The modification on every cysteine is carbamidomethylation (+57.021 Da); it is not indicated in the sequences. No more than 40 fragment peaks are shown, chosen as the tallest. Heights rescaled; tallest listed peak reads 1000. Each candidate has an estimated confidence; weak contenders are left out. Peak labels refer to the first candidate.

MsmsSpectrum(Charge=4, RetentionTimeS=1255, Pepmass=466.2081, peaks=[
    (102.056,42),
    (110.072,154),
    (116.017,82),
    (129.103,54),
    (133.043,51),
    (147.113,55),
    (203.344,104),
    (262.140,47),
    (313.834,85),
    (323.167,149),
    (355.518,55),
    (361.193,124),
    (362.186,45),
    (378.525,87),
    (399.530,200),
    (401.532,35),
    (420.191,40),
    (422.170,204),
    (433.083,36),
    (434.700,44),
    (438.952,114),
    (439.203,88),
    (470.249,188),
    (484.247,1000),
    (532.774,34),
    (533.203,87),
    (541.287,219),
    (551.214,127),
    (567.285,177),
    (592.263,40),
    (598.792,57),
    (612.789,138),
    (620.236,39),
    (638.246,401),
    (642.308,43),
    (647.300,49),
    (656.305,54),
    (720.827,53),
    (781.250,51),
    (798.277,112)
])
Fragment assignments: 484.247 is b8++; 638.246 is y5; 422.170 is y3; 110.072 is imm. H; 323.167 is b8+++; 612.789 is b10++; 551.214 is y4; 798.277 is y6; 533.203 is y4-H2O; 147.113 is y1; 355.518 is b9+++; 129.103 is y1-H2O; 656.305 is b11++; 720.827 is b12++; 781.250 is y6-NH3; 133.043 is imm. C(cam); 647.300 is b11-H2O++; 262.140 is y2; 362.186 is b6++; 102.056 is imm. E; 592.263 is y14+++; 620.236 is y5-H2O; 532.774 is b9++
Hits: {"SHRGERPFPCSECDK": "very high, 99%"}
Elemental formula: C75H116N26O26S2
Error: +2.0 ppm
Intensity explained: 64%
Protein match: Zinc finger protein 467 (ZNF467, Q7Z7K2)
Residues: 209-223
Organism: Homo sapiens
Measured neutral mass: 1860.803 Da
Order not fixed by the main ion series: H2-R6, P7-F8

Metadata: Derived from Homo sapiens. Sample conditions: strain: U2OS; material: cells; method: Q Exactive HF; fraction: F1. The digestion used trypsin. The technique used to fragment the peptides was HCD.